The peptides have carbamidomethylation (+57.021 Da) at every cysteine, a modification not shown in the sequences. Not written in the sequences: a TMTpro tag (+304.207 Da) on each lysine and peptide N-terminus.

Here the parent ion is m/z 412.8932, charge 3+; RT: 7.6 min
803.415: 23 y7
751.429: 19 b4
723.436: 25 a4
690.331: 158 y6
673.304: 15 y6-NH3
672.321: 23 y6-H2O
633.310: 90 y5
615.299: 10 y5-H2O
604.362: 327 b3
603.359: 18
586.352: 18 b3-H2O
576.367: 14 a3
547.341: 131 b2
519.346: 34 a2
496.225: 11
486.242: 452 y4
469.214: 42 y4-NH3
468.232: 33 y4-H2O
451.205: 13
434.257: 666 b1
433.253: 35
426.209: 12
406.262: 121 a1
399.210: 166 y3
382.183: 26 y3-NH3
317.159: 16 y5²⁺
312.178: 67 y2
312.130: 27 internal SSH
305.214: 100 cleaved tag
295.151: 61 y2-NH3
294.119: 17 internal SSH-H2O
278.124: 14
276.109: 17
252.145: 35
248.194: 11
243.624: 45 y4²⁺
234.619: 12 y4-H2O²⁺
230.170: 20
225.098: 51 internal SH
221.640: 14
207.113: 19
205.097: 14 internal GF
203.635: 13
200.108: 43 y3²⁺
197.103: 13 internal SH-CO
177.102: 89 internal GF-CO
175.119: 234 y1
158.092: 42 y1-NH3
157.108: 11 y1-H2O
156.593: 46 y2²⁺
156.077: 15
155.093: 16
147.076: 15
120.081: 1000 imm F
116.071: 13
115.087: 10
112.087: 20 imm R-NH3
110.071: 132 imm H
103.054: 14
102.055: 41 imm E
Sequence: ELGFSSHR (prob. 99%)
PTMs: only the fixed ones
Chemical formula: C48[13C]7H86N14[15N]2O16
Share of listed intensity explained: 93%
Bonds covered: 7 of 7
From protein: RNA cytidine acetyltransferase (Nat10, Q8K224)
Location: 62-69
Protein's organism: Mus musculus
Order not fixed by the main ion series: none

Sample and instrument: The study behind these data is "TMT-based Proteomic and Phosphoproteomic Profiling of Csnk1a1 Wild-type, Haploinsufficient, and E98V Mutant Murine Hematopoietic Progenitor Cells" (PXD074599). Sample species: Mus musculus. Conditions of this sample: material: hematopoietic progenitor cells; extract: total proteome; mixed genotypes: Csnk1a1 wild type, heterozygous floxed, haploinsufficient, E98V mutant; fraction: 28. The protease used was trypsin. Run on Orbitrap Exploris 480, fragmented with HCD.